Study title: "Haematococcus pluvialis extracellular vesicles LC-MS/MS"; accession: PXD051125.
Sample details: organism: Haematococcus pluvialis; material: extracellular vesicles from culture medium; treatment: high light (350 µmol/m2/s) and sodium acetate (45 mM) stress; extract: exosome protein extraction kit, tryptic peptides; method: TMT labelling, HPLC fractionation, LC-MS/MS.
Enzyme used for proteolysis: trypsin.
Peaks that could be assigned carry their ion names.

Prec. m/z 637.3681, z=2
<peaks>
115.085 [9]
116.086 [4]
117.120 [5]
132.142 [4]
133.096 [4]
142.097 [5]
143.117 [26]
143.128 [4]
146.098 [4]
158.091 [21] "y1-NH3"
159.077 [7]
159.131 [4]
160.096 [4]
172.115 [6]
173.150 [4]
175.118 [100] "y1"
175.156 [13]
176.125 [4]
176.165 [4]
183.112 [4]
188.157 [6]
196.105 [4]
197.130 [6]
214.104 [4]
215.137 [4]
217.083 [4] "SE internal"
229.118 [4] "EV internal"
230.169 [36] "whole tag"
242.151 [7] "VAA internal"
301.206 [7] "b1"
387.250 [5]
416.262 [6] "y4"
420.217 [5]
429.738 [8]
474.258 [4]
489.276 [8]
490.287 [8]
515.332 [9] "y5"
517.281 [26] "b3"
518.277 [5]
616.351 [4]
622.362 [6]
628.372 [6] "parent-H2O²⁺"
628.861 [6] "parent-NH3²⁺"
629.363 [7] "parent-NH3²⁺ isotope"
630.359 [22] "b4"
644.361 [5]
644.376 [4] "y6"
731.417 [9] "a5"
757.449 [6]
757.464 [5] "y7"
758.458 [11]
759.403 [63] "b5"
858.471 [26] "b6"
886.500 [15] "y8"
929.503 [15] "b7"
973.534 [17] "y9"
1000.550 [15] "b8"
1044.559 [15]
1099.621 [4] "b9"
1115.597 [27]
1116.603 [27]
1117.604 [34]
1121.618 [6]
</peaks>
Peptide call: [+229.1629]-ASEIEVAAVR - confident
PTMs: a TMT 6/10/11-plex tag on the N-terminus; Calculated mass: 1272.7241 Da; Mass error: -1.9 ppm; Cleavages seen: 9 of 9